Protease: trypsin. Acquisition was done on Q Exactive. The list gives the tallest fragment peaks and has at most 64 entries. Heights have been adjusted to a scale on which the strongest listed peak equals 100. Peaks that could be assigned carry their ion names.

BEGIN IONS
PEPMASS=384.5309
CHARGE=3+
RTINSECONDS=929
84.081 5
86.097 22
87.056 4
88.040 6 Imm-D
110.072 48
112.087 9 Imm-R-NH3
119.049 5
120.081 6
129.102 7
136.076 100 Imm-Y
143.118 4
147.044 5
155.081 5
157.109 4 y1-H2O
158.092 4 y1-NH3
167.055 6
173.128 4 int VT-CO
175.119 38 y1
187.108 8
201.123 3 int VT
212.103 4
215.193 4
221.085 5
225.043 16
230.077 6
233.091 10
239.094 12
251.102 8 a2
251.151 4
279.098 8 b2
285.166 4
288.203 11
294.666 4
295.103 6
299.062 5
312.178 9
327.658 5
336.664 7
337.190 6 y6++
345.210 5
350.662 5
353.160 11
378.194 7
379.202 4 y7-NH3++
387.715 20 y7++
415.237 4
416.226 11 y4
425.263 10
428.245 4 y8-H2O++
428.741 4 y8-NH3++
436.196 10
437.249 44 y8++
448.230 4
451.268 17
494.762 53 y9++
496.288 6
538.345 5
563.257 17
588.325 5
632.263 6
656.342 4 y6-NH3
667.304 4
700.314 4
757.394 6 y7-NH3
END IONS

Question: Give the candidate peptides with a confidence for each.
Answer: YDVTTRPSGR - near certain

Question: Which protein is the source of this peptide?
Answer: Aldo/keto reductase (FRAAL4478, Q0RHB1), residues 221 to 230.